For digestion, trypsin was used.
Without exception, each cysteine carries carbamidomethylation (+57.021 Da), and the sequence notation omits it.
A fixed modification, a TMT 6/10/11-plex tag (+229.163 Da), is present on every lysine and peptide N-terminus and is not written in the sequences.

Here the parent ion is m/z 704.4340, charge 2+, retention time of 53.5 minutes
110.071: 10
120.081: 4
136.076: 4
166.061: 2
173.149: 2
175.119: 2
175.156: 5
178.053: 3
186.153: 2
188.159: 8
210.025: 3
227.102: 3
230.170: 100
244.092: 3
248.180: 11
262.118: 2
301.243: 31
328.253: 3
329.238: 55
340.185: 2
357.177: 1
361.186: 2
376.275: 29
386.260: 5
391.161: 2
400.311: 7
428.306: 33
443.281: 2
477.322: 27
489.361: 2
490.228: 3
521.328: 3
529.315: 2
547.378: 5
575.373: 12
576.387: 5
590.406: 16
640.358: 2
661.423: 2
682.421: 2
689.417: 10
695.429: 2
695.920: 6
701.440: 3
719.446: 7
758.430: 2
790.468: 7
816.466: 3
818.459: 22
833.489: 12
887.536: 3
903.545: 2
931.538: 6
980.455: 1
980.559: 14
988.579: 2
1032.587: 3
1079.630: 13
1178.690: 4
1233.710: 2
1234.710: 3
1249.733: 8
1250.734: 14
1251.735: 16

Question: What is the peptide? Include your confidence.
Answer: VVFNEITK (99%)

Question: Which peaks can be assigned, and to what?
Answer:
mz,ion
120.081,imm(F)
230.170,cleaved tag
244.092,internal NE
262.118,internal FN
301.243,a1
329.238,b1
357.177,internal NEI
361.186,internal VFN
376.275,y1
391.161,internal FNE
400.311,a2
428.306,b2
477.322,y2
490.228,internal VFNE
547.378,a3
575.373,b3
590.406,y3
661.423,a4
689.417,b4
695.429,precursor-H2O^2
695.920,precursor-NH3^2
701.440,y4-H2O
719.446,y4
790.468,a5
816.466,y5-NH3
818.459,b5
833.489,y5
903.545,a6
931.538,b6
980.559,y6
1032.587,b7
1079.630,y7

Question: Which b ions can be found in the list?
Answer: b1, b2, b3, b4, b5, b6 and b7.

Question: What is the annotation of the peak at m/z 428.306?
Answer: m/z 428.306, ion b2, the first 2 residues (VV), charge 1+.

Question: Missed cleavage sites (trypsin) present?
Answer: Missed sites: 0.

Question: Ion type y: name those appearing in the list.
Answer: y1, y2, y3, y4, y5, y6 and y7.